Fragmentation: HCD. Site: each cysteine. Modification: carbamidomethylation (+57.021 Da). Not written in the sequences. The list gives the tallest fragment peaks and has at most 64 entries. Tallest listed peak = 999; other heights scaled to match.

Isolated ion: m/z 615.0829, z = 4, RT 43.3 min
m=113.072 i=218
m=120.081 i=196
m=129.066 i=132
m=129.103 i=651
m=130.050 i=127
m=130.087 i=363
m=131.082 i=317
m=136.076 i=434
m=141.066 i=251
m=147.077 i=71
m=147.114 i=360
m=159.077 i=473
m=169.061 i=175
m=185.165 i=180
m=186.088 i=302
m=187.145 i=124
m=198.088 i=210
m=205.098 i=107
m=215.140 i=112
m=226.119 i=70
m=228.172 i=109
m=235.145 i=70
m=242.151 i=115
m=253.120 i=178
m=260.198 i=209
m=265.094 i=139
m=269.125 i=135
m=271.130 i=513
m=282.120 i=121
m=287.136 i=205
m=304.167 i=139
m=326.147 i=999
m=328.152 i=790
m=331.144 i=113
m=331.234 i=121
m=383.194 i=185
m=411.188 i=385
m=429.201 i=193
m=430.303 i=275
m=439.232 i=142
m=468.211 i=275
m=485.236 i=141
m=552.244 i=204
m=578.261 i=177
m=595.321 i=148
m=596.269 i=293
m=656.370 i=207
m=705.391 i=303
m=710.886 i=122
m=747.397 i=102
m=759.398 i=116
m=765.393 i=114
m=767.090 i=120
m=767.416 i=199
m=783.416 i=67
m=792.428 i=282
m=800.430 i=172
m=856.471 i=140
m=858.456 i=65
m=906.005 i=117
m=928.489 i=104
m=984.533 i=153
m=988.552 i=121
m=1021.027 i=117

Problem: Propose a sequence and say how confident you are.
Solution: GTGQFGVVKYGKWRGQYDVAIK
Est. probability: 99%

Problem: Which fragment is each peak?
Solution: imm. F at 120.081, y1-H2O at 129.103, y1-NH3 at 130.087, a2 at 131.082, imm. Y at 136.076, b2-H2O at 141.066, y1 at 147.114, b2 at 159.077, internal GQ at 186.088, b3-H2O at 198.088, internal FG at 205.098, internal VK at 228.172, y2 at 260.198, internal TGQ-H2O at 269.125, internal TGQ at 287.136, internal FGV at 304.167, b4-H2O at 326.147, y3 at 331.234, y4 at 430.303, y17+++ at 656.370, y18+++ at 705.391, y12++ at 710.886, y20+++ at 767.090, y13-H2O++ at 783.416, y13++ at 792.428, y14++ at 856.471, y15++ at 906.005

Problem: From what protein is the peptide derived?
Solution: Tyrosine-protein kinase BTK (BTK, Q06187), residues 409 to 430.